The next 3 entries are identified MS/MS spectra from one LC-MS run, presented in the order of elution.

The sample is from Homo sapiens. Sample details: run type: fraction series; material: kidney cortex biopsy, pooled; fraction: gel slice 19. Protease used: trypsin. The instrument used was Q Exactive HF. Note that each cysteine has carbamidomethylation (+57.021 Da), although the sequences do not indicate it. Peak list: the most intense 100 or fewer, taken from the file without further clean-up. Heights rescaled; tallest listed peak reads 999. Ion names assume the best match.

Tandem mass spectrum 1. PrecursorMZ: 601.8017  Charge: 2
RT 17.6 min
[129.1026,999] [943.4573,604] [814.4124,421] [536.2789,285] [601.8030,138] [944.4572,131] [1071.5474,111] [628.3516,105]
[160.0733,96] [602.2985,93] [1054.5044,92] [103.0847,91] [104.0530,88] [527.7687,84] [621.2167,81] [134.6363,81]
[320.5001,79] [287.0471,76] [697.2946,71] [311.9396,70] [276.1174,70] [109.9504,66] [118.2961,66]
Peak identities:
943.46: y8
814.41: y7
536.28: y9 2+
601.80: p 2+
944.46: y8 isotope
1071.55: y9
628.35: y5
104.05: immonium M
527.77: y9-NH3 2+
Peptide candidates:
  MKEGENNKPR (prob. 0.90)
Chemical formula: C48H83N17O17S
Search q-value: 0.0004
Species: Homo sapiens

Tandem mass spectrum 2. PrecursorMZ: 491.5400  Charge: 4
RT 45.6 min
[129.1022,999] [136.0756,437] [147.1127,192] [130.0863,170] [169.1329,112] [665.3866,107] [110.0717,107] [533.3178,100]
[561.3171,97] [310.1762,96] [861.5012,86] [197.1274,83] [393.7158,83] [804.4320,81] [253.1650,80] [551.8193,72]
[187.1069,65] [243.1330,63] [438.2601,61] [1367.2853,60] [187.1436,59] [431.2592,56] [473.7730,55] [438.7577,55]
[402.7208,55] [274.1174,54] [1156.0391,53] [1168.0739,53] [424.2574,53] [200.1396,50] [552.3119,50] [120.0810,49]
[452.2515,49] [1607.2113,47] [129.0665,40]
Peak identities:
129.10: y1-H2O
136.08: immonium Y
147.11: y1
130.09: y1-NH3
169.13: int. PV-CO
665.39: y5
533.32: a4
561.32: b4
310.18: y2
861.50: y7
197.13: int. PV
393.72: b6-H2O 2+
804.43: b6
253.17: b2-NH3
551.82: b9 2+
243.13: int. IE
431.26: y7 2+
402.72: b6 2+
200.14: int. AK
552.31: y4
452.25: b7 2+
Peptide candidates:
  LRQYKDVAKPVIELYK (prob. 0.99)
Chemical formula: C92H151N23O24
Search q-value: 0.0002
Species: Homo sapiens

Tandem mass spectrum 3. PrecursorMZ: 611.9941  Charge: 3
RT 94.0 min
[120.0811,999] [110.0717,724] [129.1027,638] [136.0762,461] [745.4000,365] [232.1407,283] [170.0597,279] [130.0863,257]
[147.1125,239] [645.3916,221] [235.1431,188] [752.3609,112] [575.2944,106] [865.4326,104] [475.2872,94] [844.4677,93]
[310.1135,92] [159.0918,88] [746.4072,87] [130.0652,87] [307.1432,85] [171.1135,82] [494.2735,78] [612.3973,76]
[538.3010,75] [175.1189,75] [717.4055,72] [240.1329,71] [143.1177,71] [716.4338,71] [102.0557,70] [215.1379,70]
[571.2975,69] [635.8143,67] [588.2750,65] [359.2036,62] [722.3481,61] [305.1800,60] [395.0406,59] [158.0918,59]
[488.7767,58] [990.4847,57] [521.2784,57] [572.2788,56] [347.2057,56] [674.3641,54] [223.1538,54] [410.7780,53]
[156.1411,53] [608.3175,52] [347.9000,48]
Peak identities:
120.08: immonium F
129.10: y1-H2O
745.40: b7
130.09: y1-NH3
147.11: y1
645.39: y7
575.29: b5
475.29: y5
844.47: b8
746.41: b7 isotope
717.41: a7
716.43: y8
305.18: y3
674.36: b6
Peptide candidates:
  FGRVDVAVNCAGIAVASK (prob. 0.99)
Chemical formula: C79H132N24O24S
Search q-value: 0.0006
Species: Homo sapiens